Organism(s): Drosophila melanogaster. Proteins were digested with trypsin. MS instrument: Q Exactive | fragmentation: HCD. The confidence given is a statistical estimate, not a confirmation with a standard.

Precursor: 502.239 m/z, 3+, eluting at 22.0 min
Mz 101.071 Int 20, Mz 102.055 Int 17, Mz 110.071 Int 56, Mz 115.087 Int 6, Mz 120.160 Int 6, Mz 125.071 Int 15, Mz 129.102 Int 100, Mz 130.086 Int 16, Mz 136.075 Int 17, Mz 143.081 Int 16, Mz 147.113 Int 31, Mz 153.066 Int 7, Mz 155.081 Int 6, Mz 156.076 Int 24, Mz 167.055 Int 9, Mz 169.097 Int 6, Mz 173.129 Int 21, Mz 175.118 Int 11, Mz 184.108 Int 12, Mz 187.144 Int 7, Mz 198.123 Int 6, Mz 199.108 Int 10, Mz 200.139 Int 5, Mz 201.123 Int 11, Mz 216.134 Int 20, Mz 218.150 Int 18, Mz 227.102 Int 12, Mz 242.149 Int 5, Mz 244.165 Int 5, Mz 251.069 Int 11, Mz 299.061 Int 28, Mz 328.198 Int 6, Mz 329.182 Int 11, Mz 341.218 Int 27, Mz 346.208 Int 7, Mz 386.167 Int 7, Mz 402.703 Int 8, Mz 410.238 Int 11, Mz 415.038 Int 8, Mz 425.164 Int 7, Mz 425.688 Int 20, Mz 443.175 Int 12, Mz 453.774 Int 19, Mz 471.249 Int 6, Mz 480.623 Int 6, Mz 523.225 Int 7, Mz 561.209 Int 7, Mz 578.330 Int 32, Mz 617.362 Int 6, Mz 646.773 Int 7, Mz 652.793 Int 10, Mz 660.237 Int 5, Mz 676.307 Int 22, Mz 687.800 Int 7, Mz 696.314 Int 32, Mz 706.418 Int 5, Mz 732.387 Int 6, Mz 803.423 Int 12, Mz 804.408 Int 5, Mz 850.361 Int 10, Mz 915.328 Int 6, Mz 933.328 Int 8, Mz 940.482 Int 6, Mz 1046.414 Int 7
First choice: LSM[Dioxidation]SNHADGTIQAK
Est. probability: 85%
Other possibilities: nothing close
Mods: dioxidation on M3
Elemental formula: C60H101N19O24S
Share of listed intensity explained: 44%
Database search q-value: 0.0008
Neutral mass: 1503.695 Da
Fragment ions: imm. Q 101.07, imm. H 110.07, y1-H2O 129.10, y1-NH3 130.09, y1 147.11, a2 173.13, y2-H2O 200.14, b2 201.12, y2 218.15, y3-H2O 328.20, y3-NH3 329.18, y3 346.21, y6 617.36, y12^2 652.79, y13-NH3^2 687.80, y13^2 696.31, y7 732.39, y8 803.42, y9 940.48, b10 1046.41